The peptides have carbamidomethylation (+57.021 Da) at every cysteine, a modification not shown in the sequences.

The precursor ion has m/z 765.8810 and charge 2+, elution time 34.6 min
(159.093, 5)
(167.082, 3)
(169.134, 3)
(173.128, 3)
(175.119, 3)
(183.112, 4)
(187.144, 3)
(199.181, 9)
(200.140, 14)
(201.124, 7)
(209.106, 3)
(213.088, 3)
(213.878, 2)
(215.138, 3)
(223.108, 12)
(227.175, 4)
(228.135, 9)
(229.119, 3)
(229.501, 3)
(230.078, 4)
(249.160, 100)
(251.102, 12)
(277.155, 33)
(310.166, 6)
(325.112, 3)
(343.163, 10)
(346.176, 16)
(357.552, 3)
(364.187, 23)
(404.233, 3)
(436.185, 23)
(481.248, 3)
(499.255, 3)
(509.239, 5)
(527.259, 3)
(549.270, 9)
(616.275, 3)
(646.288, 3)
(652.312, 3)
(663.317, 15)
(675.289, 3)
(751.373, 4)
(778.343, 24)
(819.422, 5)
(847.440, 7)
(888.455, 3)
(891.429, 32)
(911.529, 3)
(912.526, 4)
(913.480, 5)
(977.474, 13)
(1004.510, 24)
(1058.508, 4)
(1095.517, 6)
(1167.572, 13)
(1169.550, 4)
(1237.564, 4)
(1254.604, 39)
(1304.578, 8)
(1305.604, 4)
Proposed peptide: YISYLLDNLCEK
Probability correct: 99%
Formula: C69H107N15O22S
Calculated mass: 1529.7436 Da
Precursor error: +2.5 ppm
Backbone bonds with an ion: 8 of 11
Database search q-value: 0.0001
Precursor neutral mass: 1529.747 Da
Stretches of unproven order: Y1-I2, C10-K12
Peak assignments: 249.160 = a2 | 1254.604 = y10 | 277.155 = b2 | 891.429 = y7 | 778.343 = y6 | 1004.510 = y8 | 364.187 = b3 | 436.185 = y3 | 346.176 = b3-H2O | 663.317 = y5 | 200.140 = internal-NL-CO | 1167.572 = y9 | 251.102 = internal-SY | 223.108 = internal-SY-CO | 343.163 = internal-LDN | 549.270 = y4 | 199.181 = internal-LL-CO | 228.135 = internal-NL | 201.124 = internal-IS | 509.239 = b4-H2O | 227.175 = internal-LL | 183.112 = internal-IS-H2O | 230.078 = internal-DN | 229.119 = internal-LD | 173.128 = internal-IS-CO | 646.288 = y5-NH3

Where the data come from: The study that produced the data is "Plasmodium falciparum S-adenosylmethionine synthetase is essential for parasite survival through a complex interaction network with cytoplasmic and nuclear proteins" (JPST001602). Recorded for this sample: organism: Plasmodium falciparum; strain: NF54; extract: streptavidin pull-down of biotinylated proteins; method: nanoLC-MS/MS Orbitrap Exploris 480 DDA positive mode. Cleaved with trypsin. The peptide ions were fragmented by HCD.